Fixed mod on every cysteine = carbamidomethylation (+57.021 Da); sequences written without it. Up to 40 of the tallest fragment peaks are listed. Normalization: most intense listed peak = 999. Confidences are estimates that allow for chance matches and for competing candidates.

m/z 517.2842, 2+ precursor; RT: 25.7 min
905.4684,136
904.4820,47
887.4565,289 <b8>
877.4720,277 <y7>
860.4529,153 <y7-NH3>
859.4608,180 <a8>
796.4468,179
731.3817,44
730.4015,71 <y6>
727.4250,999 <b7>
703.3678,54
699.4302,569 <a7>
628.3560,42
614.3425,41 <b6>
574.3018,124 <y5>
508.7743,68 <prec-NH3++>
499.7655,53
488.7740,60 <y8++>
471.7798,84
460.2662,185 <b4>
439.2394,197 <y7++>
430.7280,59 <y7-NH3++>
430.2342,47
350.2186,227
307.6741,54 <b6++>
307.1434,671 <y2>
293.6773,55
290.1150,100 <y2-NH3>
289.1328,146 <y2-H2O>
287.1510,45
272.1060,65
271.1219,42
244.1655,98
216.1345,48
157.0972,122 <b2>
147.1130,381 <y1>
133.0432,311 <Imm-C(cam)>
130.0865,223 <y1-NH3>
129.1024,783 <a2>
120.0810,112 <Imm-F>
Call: GVFRGPLCK
Reliability: high
Modifications: only the fixed ones; Theoretical neutral mass: 1032.5539 Da; Explained intensity: 83%; Measured neutral mass: 1032.554 Da; Order not shown by the fragments: G5-P6

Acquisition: Fragmentation | HCD. Origin: chemical peptide synthesis.